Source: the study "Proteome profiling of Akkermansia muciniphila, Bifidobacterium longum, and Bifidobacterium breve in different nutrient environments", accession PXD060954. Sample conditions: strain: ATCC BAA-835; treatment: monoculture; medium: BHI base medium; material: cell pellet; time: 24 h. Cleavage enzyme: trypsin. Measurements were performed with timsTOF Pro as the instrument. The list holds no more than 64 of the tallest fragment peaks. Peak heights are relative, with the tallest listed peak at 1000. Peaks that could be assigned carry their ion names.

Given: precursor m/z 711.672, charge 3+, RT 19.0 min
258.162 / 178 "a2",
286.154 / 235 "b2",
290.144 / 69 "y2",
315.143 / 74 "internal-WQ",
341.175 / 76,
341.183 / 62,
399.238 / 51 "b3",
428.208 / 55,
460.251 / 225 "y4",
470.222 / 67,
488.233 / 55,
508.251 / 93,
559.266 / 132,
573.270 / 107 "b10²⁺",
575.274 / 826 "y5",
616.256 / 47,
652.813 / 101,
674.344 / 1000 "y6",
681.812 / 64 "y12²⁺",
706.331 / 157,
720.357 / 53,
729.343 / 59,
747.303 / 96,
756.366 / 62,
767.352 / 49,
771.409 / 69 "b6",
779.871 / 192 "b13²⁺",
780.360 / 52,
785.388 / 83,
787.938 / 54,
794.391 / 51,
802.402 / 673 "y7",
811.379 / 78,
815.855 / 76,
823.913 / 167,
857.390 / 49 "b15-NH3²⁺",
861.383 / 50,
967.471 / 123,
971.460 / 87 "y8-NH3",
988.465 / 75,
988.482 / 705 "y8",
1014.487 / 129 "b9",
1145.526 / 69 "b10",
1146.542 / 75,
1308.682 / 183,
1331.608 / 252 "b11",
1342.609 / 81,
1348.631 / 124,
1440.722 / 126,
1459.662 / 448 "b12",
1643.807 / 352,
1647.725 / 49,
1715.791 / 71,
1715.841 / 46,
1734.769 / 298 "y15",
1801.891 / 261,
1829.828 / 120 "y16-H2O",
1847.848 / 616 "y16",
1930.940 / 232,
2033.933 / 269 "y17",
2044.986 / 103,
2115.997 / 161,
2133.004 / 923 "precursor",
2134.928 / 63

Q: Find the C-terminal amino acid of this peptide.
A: Arginine [R].

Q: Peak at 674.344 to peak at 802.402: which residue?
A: The two peaks differ by 128.058; this matches glutamine (Q), residue mass 128.059.

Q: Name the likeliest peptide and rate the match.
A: VWIDKEN[+0.9840]GAMWQVDGIDR (probable)